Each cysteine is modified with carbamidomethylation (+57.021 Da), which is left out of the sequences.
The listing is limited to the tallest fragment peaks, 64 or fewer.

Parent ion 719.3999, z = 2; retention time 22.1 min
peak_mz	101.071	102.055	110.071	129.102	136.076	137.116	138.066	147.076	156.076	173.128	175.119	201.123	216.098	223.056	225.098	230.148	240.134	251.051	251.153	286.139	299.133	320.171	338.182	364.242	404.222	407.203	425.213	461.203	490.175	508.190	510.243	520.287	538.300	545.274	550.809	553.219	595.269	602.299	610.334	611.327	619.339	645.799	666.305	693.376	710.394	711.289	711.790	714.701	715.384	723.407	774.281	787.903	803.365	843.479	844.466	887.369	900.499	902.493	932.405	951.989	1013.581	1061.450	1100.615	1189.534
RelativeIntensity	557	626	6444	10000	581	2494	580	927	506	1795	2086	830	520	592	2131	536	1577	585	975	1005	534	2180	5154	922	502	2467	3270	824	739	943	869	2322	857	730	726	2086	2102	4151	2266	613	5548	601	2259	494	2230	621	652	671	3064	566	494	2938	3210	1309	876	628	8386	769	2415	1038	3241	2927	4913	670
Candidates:
1. SLHSIGKIGGAQNR: 99%
Calculated mass: 1436.7848 Da
Share of listed intensity explained: 56%
Protein match: Macrophage migration inhibitory factor (MIF, P14174)
Protein positions: 61-74
Precursor neutral mass: 1436.785 Da
Order not shown by the fragments: S1-L2, G10-N13
Ions assigned: 900.499 y9, 110.071 H immonium, 619.339 y12^2+, 338.182 b3, 1100.615 y11, 602.299 y6, 425.213 b4, 1013.581 y10, 715.384 y7, 407.203 b4-18, 520.287 b5-18, 610.334 y12-18^2+, 710.394 p-18^2+, 320.171 b3-18, 225.098 internal HS, 175.119 y1, 173.128 a2, 843.479 y8, 538.300 b5, 201.123 b2, 545.274 y5, 550.809 y11^2+, 723.407 b7, 101.071 Q immonium

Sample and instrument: Biological source: Homo sapiens. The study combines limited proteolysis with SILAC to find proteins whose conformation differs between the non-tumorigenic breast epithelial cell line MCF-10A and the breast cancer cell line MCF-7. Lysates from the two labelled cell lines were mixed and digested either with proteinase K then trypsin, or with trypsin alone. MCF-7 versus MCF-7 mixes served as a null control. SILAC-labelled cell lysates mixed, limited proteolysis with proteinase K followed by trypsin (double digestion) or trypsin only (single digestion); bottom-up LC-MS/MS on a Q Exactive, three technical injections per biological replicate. The method of fragmentation was HCD.